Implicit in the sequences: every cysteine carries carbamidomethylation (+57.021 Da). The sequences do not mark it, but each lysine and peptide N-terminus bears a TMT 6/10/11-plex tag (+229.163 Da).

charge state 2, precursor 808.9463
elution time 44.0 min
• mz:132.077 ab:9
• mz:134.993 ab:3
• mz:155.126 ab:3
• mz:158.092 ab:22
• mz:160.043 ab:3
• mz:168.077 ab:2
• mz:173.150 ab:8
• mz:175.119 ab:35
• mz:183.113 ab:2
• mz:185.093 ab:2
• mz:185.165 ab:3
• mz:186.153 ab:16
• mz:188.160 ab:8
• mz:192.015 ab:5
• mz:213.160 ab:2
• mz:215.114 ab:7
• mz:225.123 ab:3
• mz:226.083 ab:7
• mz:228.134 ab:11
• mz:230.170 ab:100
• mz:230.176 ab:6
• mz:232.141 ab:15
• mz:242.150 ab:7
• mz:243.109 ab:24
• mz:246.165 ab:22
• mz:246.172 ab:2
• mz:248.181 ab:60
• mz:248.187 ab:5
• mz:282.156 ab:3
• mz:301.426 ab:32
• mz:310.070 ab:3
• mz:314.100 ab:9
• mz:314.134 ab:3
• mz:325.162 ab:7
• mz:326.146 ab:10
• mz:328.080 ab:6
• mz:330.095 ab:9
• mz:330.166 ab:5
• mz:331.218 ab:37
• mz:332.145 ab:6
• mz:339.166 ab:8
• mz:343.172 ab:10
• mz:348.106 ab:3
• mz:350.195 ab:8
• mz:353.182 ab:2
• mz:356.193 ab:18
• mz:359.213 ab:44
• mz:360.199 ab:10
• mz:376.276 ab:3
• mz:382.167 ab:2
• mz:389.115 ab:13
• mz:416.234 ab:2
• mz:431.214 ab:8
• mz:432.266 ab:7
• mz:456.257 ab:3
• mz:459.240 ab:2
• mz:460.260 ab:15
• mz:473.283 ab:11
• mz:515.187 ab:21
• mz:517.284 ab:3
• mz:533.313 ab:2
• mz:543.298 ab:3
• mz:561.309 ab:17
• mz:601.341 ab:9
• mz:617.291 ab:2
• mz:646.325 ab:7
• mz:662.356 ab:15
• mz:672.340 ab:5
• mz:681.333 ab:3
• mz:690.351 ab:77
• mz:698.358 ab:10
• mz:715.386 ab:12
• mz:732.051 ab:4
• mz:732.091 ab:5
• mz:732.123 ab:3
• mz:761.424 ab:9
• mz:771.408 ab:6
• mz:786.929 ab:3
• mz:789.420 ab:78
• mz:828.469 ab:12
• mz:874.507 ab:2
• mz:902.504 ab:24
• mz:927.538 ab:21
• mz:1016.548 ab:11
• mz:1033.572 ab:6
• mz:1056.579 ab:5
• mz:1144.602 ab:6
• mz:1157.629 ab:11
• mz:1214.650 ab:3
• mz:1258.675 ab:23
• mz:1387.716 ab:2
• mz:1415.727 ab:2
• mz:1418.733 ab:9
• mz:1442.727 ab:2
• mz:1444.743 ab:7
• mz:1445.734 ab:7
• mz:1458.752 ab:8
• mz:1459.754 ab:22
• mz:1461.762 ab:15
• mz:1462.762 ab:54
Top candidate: ETTEVINQLQGR (firm, 99%)
Modifications: only the fixed ones; Elemental formula: C65[13C]4H118N19[15N]O24; Bonds covered: 11 of 11; Source protein: Nesprin-1 (Syne1, Q6ZWR6); Protein's organism: Mus musculus; Stretches of unproven order: none
Peak assignments:
175.119	y(1)
232.141	y(2)
360.199	y(3)
473.283	y(4)
601.341	y(5)
715.386	y(6)
828.469	y(7)
927.538	y(8)
1056.579	y(9)
1157.629	y(10)
1258.675	y(11)
359.213	b(1)
460.260	b(2)
561.309	b(3)
690.351	b(4)
789.420	b(5)
902.504	b(6)
1016.548	b(7)
1144.602	b(8)
158.092	y(1)-NH3
215.114	y(2)-NH3
343.172	y(3)-NH3
456.257	y(4)-NH3
698.358	y(6)-NH3
543.298	b(3)-H2O
672.340	b(4)-H2O
771.408	b(5)-H2O
331.218	a(1)
432.266	a(2)
533.313	a(3)
662.356	a(4)
761.424	a(5)
874.507	a(6)
185.165	internal-VI-CO
213.160	internal-VI
228.134	internal-IN
242.150	internal-QL
243.109	internal-NQ
314.134	internal-TTE-H2O
330.166	internal-TEV
332.145	internal-TTE
356.193	internal-INQ
431.214	internal-TTEV
230.170	intact tag

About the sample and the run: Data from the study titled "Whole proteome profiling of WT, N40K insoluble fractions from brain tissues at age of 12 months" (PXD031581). Sample source (organism): Mus musculus. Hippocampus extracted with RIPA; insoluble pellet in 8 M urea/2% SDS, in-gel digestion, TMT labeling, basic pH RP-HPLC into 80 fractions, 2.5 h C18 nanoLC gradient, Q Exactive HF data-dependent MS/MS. enzyme=trypsin. MS instrument: Q Exactive HF | fragmentation: HCD.